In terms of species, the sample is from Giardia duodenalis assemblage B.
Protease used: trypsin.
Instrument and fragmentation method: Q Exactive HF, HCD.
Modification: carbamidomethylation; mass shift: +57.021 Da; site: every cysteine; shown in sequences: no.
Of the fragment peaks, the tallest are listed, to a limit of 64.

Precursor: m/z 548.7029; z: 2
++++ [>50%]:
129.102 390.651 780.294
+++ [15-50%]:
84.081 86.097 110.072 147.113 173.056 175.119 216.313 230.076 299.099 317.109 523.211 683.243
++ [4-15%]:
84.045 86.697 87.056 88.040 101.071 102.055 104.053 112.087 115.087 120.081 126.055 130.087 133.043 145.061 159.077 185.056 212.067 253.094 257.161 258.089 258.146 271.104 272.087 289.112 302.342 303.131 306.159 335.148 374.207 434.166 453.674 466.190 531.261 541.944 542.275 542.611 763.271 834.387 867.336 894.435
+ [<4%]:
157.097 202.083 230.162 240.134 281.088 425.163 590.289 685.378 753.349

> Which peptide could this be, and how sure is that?
DGGSPCGMCR [firm]

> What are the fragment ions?
m/z 88.04: a1
m/z 104.05: Imm-M
m/z 112.09: Imm-R-17
m/z 133.04: Imm-C(cam)
m/z 145.06: a2
m/z 173.06: b2
m/z 175.12: y1
m/z 202.08: a3
m/z 212.07: b3-18
m/z 230.08: b3
m/z 258.09: internal PC
m/z 289.11: a4
m/z 299.10: b4-18
m/z 317.11: b4
m/z 335.15: y2
m/z 390.65: y6^2+
m/z 425.16: y7-18^2+
m/z 434.17: y7^2+
m/z 453.67: y8-18^2+
m/z 466.19: y3
m/z 523.21: y4
m/z 683.24: y5
m/z 763.27: y6-17
m/z 780.29: y6

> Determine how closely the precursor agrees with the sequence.
+1.5 ppm, based on a calculated m/z of 548.7021.

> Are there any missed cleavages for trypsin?
No, none.